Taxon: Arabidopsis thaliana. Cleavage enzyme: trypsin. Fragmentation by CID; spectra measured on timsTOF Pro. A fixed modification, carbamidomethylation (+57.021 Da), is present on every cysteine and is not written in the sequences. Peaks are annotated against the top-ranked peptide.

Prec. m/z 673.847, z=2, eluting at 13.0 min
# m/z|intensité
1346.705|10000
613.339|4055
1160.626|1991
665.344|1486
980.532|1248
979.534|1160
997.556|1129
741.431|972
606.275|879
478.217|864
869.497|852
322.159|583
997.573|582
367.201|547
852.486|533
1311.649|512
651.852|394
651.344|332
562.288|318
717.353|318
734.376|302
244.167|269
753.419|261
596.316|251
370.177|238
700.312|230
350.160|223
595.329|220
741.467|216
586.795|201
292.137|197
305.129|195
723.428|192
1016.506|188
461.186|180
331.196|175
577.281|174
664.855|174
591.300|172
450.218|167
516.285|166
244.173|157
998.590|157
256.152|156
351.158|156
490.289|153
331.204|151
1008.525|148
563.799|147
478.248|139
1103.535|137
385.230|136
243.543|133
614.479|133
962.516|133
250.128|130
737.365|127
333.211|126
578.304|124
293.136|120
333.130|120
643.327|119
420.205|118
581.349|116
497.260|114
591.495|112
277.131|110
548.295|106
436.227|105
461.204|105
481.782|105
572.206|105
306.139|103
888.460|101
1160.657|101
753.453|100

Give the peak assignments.
244.167 = y2, 331.196 = y3, 516.285 = y5, 613.339 = y6, 741.431 = y7, 869.497 = y8, 997.556 = y9, 1160.626 = y10, 350.160 = b2, 478.217 = b3, 606.275 = b4, 734.376 = b5, 888.460 = b7, 1016.506 = b8, 1103.535 = b9, 250.128 = y5-NH3^2, 595.329 = y6-H2O, 596.316 = y6-NH3, 723.428 = y7-H2O, 979.534 = y9-H2O, 980.532 = y9-NH3, 461.186 = b3-NH3, 717.353 = b5-NH3, 322.159 = a2, 450.218 = a3, 664.855 = precursor-H2O^2, 665.344 = precursor-NH3^2, 1346.705 = precursor, 370.177 = internal PGQS

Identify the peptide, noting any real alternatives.
WYQQKPGQSPK
Probability correct: 0.99
Next best: none found

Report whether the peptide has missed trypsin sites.
None were missed.

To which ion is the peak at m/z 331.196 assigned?
Ion: y3. m/z: 331.196. Corresponds to the last 3 residues (SPK), charge 1+.

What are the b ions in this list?
b2, b3, b4, b5, b7, b8 and b9.

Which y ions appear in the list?
y2, y3, y5, y6, y7, y8, y9 and y10.